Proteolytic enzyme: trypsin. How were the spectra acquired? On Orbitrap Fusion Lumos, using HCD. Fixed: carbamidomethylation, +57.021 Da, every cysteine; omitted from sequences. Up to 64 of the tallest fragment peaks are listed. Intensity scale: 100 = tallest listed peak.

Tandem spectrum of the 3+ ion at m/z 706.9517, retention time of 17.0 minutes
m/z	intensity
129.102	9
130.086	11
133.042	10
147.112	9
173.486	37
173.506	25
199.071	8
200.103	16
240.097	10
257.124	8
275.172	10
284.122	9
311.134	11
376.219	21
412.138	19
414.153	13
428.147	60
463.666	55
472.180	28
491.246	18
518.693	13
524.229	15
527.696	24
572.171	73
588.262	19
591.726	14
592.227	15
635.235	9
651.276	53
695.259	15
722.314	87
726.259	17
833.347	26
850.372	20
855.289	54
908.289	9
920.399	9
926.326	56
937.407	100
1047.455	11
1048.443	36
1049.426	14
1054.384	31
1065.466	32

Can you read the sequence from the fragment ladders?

The precursor at m/z 706.9517, charge 3+, has a neutral mass of 2117.833 Da.

y ladder from the C-terminus, baseline water + proton = 19.018:
y1 147.112: +128.094 = K
y2 275.172: +128.060 = Q
y3 376.219: +101.047 = T
y4 491.246: +115.027 = D
y5 651.276: +160.030 = C(+57.02)
y6 722.314: +71.038 = A
y7 850.372: +128.058 = Q
y8 937.407: +87.035 = S
y9 1065.466: +128.059 = Q
Interval from the last y ion to the full peptide (MH+): 1053.37 = an open gap

b series, reading in from the N-terminus, initial value a proton (1.007):
b? 412.138: +411.131 = an open gap
b? 572.171: +160.033 = C(+57.02)
b? 855.289: +283.118 = a mass that would fit P + W
b? 926.326: +71.037 = A
b? 1054.384: +128.058 = Q

That gives [411.131 Da]C[283.118 Da]AQQSQACDTQK; these steps do not settle the rest.

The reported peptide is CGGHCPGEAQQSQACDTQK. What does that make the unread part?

411.131 = C[Carbamidomethyl]GGH (calculated 411.132)
283.118 = PGE (calculated 283.117)
The peptide's calculated mass is 2117.831 Da.

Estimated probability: 0.99
Assignments:
937.41,y8
722.31,y6
572.17,b5
428.15,b8++
926.33,b9
463.67,b9++
855.29,b8
651.28,y5
1048.44,y9-NH3
1065.47,y9
1054.38,b10
833.35,y7-NH3
527.70,b10++
376.22,y3
850.37,y7
412.14,b4
588.26,y10-H2O++
491.25,y4
200.10,int. AQ
524.23,y9-H2O++
592.23,b11++ iso1
591.73,b11++
518.69,b10-H2O++
1047.46,y9-H2O
130.09,y1-NH3
275.17,y2
133.04,a1
635.24,b12++
147.11,y1
129.10,y1-H2O
257.12,int. QQ